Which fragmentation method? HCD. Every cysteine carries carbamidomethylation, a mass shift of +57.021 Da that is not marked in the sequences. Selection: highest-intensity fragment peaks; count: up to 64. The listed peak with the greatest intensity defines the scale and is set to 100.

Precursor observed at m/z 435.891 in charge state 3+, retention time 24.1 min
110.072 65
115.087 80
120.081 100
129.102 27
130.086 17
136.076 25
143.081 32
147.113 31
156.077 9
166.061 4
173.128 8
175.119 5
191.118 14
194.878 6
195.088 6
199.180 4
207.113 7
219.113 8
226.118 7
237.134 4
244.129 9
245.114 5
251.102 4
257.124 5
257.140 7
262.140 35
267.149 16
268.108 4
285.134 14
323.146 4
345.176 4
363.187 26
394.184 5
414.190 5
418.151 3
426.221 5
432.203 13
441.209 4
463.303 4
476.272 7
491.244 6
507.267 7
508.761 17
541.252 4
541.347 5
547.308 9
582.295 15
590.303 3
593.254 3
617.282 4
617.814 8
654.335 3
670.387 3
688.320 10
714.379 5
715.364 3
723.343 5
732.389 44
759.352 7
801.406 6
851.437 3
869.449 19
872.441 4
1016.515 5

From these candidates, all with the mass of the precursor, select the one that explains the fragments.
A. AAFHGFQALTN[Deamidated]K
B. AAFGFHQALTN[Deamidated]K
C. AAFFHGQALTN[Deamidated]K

The answer is AAFFHGQALTN[Deamidated]K, option C. Looking at matched b and y ions, we get 11 for A, 11 for B and 13 for C.

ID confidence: very strong, 99%
Fragment annotation:
mz,ion
147.113,y1
262.140,y2
363.187,y3
476.272,y4
547.308,y5
732.389,y7
869.449,y8
1016.515,y9
508.761,y9++
582.295,y10++
617.814,y11++
143.081,b2
759.352,b7
129.102,y1-H2O
130.086,y1-NH3
244.129,y2-H2O
245.114,y2-NH3
345.176,y3-H2O
714.379,y7-H2O
715.364,y7-NH3
851.437,y8-H2O
426.221,y8-H2O++
115.087,a2
191.118,int AF-CO
195.088,int HG
219.113,int AF
257.124,int GQA
257.140,int FH-CO
285.134,int FH
323.146,int HGQ
394.184,int HGQA
432.203,int FFH
110.072,imm. H
120.081,imm. F